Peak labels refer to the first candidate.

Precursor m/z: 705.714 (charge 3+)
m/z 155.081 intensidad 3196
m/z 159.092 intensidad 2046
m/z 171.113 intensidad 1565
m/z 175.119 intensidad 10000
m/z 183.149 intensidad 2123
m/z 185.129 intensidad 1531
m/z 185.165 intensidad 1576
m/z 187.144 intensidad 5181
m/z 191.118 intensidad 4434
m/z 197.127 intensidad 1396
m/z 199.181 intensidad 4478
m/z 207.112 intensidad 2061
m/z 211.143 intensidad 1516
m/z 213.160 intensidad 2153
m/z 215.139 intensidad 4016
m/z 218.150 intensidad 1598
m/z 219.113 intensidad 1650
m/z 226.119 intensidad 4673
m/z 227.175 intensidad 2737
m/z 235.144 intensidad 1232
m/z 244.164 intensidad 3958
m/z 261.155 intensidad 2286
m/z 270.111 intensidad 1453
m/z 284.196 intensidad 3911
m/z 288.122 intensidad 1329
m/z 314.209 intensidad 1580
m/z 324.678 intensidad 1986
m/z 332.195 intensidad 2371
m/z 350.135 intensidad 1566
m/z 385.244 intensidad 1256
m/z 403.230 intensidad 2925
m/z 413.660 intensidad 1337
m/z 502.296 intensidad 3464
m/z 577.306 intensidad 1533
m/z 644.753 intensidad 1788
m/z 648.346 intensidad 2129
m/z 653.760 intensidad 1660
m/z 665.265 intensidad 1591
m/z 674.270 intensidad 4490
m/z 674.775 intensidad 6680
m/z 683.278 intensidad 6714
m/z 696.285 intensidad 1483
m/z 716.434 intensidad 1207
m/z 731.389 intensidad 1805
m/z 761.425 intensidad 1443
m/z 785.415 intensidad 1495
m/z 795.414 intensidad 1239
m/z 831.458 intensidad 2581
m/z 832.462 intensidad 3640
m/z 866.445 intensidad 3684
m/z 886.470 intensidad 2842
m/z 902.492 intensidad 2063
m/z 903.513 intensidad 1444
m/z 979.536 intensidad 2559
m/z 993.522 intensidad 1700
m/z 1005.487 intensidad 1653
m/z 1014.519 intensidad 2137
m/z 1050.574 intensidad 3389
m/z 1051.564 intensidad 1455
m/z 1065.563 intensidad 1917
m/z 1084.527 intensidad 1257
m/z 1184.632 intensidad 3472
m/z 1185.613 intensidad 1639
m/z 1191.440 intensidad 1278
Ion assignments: a(2) (191.12) | b(2) (219.11) | y(2) (261.16) | internal-ADT-H2O (270.11) | internal-ADT (288.12) | internal-TLV (314.21) | y(3) (332.20) | internal-YAD (350.14) | internal-TLVA (385.24) | y(4) (403.23) | y(5) (502.30) | internal-PLSHAA (577.31) | y(7) (716.43) | b(8) (795.41) | y(8) (831.46) | b(9) (866.45) | y(9) (902.49) | b(10) (979.54) | b(11) (1050.57) | y(10) (1065.56)
Candidates:
  AFPLSHAAALAYADTLVAANK, probability 99%
Theoretical neutral mass: 2114.1160 Da; Share of listed intensity explained: 27%; Bonds covered: 12 of 20; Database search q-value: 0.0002; Protein's organism: Cupriavidus metallidurans; Precursor neutral mass: 2114.120 Da; Stretches of unproven order: A1-F2, P3-A8, T15-L16, N20-K21
Probably co-isolated: LLGLQTYFTAGVK (2+), giving b(2) (227.18) | b(3) (284.20) | y(7) (785.42) | y(8) (886.47) | y(11) (1184.63)

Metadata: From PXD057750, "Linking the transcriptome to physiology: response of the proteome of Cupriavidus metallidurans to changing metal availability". The analysed material came from Cupriavidus metallidurans CH34. The peptides come from proteins digested with trypsin. Peptides were fragmented with HCD and the spectra were recorded on Orbitrap Exploris 480.